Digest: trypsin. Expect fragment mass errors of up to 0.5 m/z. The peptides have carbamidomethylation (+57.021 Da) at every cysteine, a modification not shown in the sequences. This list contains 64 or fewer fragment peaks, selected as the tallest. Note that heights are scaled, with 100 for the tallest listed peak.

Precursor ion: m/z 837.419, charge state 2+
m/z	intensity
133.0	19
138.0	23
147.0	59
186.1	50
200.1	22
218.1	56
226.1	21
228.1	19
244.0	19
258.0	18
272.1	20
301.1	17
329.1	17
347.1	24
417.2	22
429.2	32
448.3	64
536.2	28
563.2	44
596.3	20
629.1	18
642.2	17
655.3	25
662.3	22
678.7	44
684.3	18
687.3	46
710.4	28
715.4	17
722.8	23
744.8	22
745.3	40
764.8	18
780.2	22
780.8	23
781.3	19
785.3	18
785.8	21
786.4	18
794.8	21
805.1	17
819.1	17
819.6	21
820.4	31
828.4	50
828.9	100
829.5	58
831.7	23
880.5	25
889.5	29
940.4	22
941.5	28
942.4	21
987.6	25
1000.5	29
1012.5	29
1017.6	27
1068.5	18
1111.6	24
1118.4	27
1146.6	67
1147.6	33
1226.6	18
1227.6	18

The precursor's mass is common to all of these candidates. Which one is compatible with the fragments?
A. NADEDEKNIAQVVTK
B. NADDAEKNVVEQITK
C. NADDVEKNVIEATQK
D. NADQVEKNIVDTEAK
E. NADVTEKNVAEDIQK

D = NADQVEKNIVDTEAK. The number of matched b and y ions is 9 for A, 7 for B, 8 for C, 20 for D and 7 for E.

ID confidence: almost certain
Peak identities:
* 147.0 = y1
* 186.1 = b2
* 200.1 = y2-H2O
* 218.1 = y2
* 301.1 = b3
* 347.1 = y3
* 429.2 = b4
* 448.3 = y4
* 563.2 = y5
* 662.3 = y6
* 687.3 = y12++
* 745.3 = y13++
* 785.3 = b7
* 828.9 = p-H2O++
* 889.5 = y8
* 1000.5 = y9-NH3
* 1012.5 = b9
* 1017.6 = y9
* 1111.6 = b10
* 1146.6 = y10
* 1147.6 = y10 isotope
* 1226.6 = b11